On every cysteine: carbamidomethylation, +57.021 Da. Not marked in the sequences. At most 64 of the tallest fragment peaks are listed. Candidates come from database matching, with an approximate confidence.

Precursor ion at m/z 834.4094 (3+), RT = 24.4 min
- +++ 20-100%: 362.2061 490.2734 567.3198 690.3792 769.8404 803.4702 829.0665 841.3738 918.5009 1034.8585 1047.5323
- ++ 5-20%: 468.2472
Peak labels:
m/z 362.2061: y3+ +SQK
m/z 490.2734: y4+ +Q
m/z 690.3792: y6+ +SI
m/z 803.4702: y7+ +I
m/z 918.5009: y8+ +D
m/z 1047.5323: y9+ +E
m/z 468.2472: b4+
m/z 567.3198: b5+ +V
m/z 841.3738: b15-NH3++
Putative peptide: [Gln->pyro-Glu]-QKLDVNKETGDNEEDISIQSQK (good)
Molecular formula: C103H169N29O43; Share of listed intensity explained: 82%; Bonds covered: 8 of 21; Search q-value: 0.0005; Measured neutral mass: 2500.206 Da

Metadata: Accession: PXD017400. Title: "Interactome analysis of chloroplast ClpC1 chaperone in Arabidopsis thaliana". The sample originates from Arabidopsis thaliana. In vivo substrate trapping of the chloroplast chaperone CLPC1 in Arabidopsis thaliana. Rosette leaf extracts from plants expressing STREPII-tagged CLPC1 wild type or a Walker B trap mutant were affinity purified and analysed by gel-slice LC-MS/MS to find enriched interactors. Sample details: material: rosette leaf, StrepTactin affinity eluate. Digestion protease: trypsin. Acquisition instrument: Q Exactive.